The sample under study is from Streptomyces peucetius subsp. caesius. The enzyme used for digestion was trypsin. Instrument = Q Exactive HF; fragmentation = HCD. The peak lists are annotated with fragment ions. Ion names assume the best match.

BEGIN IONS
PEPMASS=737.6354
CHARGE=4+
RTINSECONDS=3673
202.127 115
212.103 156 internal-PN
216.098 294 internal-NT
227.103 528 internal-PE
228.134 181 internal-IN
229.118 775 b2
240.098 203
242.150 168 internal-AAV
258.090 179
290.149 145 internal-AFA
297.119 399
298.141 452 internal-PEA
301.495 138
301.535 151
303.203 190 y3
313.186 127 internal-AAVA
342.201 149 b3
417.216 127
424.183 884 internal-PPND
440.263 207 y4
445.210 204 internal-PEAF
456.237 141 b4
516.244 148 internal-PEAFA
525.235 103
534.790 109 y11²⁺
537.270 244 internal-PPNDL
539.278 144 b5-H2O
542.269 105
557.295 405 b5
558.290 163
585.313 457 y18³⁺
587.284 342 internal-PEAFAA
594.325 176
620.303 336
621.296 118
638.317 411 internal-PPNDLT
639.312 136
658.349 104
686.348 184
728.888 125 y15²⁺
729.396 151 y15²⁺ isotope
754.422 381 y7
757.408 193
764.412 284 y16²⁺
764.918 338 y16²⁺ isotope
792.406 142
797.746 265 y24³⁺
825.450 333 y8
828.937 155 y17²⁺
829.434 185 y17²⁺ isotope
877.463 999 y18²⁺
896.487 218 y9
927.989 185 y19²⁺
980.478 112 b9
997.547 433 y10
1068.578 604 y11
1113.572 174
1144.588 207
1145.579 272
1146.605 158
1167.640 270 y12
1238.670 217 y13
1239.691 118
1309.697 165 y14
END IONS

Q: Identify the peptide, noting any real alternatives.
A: DLINTPPNDLTPEAFAAVATAAGKEHGVK 99%

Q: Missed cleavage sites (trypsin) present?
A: Total missed: 1 (after K24).

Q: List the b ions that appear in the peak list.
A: b2, b3, b4, b5 and b9.

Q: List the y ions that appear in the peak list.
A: y3, y4, y7, y8, y9, y10, y11, y12, y13, y14, y15, y16, y17, y18, y19 and y24.

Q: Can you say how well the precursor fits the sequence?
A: +1.3 ppm, based on a calculated m/z of 737.6345.